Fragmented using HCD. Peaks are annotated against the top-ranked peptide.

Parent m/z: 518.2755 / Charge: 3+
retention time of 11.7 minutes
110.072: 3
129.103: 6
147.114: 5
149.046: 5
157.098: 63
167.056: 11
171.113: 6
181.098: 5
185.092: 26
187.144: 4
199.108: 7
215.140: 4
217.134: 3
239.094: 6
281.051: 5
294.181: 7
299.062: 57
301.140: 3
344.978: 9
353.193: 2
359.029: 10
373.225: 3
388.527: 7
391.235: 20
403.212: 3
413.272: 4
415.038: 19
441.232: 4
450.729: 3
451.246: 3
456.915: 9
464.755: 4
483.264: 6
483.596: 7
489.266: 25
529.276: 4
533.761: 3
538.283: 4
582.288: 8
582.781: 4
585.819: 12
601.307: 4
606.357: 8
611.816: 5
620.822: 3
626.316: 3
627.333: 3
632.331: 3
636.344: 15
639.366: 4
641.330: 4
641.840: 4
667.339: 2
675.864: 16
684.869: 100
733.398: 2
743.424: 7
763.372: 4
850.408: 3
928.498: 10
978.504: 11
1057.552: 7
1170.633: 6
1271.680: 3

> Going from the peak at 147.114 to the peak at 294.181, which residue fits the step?
For a gap of 147.067, the match is phenylalanine (F), with residue mass 147.068.

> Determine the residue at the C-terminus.
That is lysine (K).

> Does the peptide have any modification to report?
No, nothing to report.

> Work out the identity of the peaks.
y1 +K 147.114 | y2 +F 294.181 | y3 +P 391.235 | y5 +SK 606.357 | y6 +H 743.424 | y8 +GQ 928.498 | y8++ 464.755 | y9 +E 1057.552 | y9++ 529.276 | y10 +L 1170.633 | y10++ 585.819 | y11 +T 1271.680 | y11++ 636.344 | y12++ +P 684.869 | y12+++ 456.915 | y13++ +P 733.398 | y13+++ 489.266 | b2 +SP 185.092 | y1-H2O 129.103 | y3-H2O 373.225 | y11-H2O++ 627.333 | y12-H2O++ 675.864 | a2 157.098 | internal-PT-CO 171.113 | internal-PT-H2O 181.098 | internal-TL-CO 187.144 | internal-PT 199.108 | internal-TL 215.140 | internal-HSK 353.193 | internal-PTLEGQ 626.316 | imm H 110.072

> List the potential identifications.
SPPTLEGQHSKPFK (0.99)